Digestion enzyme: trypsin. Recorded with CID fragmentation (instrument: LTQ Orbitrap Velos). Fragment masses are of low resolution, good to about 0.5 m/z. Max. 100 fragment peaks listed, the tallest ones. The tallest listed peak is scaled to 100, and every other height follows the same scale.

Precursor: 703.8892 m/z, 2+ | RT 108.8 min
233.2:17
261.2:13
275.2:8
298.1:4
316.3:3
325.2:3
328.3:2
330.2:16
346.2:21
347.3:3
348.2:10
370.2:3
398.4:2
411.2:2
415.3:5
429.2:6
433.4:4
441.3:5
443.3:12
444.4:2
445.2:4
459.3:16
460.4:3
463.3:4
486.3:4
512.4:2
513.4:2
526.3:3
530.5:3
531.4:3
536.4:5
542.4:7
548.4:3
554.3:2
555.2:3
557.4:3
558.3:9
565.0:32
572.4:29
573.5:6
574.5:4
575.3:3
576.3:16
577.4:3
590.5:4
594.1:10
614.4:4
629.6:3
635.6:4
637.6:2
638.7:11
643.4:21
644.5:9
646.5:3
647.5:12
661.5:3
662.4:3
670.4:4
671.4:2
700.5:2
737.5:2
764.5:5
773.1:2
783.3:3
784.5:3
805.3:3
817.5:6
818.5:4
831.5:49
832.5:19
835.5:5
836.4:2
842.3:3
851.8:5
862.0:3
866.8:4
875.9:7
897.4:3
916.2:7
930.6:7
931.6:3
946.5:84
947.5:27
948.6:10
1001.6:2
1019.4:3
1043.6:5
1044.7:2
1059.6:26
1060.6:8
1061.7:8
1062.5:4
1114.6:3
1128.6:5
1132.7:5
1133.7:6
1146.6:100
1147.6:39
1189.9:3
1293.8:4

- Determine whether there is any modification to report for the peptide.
  No.

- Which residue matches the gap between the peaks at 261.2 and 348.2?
  Difference 87.0, in line with serine (S) (residue mass 87.0).

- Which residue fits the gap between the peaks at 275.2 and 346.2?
  A gap of 71.0 fits alanine (A), residue mass 71.0.

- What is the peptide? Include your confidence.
  IFSLDMGALIAGAK (prob. 0.99)

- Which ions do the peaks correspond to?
  233.2 a2, 261.2 b2, 275.2 y3, 330.2 b3-H2O, 346.2 y4, 348.2 b3, 433.4 a4, 441.3 y5-H2O, 443.3 b4-H2O, 444.4 b4-H2O M+1, 459.3 y5, 460.4 y5 M+1, 548.4 a5, 558.3 b5-H2O, 565.0 y12-H2O²⁺, 572.4 y6, 573.5 y6 M+1, 576.3 b5, 577.4 b5 M+1, 643.4 y7, 644.5 y7 M+1, 647.5 y13²⁺, 700.5 y8, 764.5 b7, 817.5 b8-H2O, 818.5 b8-H2O M+1, 831.5 y9, 832.5 y9 M+1, 835.5 b8, 836.4 b8 M+1, 930.6 b9-H2O, 931.6 b9-H2O M+1, 946.5 y10, 947.5 y10 M+1, 1043.6 b10-H2O, 1044.7 b10-H2O M+1, 1059.6 y11, 1060.6 y11 M+1, 1061.7 b10, 1062.5 b10 M+1, 1114.6 b11-H2O, 1128.6 y12-H2O, 1132.7 b11, 1146.6 y12, 1147.6 y12 M+1, 1293.8 y13

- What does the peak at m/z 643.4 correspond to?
  The peak at m/z 643.4 belongs to y7, i.e. the last 7 residues (ALIAGAK), charge 1+.

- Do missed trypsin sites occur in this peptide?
  Zero missed sites.